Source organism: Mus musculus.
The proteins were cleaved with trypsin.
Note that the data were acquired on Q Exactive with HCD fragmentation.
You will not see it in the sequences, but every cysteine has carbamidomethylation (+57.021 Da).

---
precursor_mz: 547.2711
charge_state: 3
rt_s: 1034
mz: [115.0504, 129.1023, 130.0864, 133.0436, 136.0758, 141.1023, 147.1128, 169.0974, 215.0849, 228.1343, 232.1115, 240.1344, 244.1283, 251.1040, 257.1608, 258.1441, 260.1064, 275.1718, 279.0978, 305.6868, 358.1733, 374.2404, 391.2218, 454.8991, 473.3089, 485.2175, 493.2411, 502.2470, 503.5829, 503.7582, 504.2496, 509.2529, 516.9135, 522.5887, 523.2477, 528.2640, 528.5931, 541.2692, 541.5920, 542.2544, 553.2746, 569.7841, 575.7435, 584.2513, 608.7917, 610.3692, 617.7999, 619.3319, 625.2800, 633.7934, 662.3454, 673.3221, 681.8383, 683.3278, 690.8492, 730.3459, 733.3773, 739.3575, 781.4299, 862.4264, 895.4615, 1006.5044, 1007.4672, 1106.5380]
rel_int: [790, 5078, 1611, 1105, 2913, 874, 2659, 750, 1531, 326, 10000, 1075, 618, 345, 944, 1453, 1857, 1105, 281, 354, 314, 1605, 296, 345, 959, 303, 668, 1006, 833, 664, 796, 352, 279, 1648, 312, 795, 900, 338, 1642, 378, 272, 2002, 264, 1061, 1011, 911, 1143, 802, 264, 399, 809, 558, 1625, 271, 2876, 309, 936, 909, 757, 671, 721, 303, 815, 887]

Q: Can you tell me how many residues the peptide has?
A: Length: 13 residues.

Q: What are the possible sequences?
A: CVK[+114.0429]DQNGNHVVQK (high, 99%)

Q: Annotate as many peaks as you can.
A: y1-18 (129.1023); y1-17 (130.0864); a1 (133.0436); y1 (147.1128); int. VQ (228.1343); a2 (232.1115); y2-18 (257.1608); y2-17 (258.1441); b2 (260.1064); y2 (275.1718); y5^2+ (305.6868); int. K[+114.0429]D (358.1733); y3 (374.2404); y7^2+ (391.2218); y4 (473.3089); b3-17 (485.2175); b3 (502.2470); y9-17^2+ (503.7582); precursor-18^3+ (541.2692); precursor-17^3+ (541.5920); y10^2+ (569.7841); b9-17^2+ (575.7435); b9^2+ (584.2513); y5 (610.3692); b10-17^2+ (625.2800); b10^2+ (633.7934); y11-18^2+ (681.8383); b11^2+ (683.3278); y11^2+ (690.8492); y7 (781.4299); y9-17 (1006.5044)

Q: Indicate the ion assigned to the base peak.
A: Peak at m/z 232.1115, assigned a2: the first 2 residues (CV), charge 1+, minus CO.

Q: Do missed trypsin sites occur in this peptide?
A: Count: 0.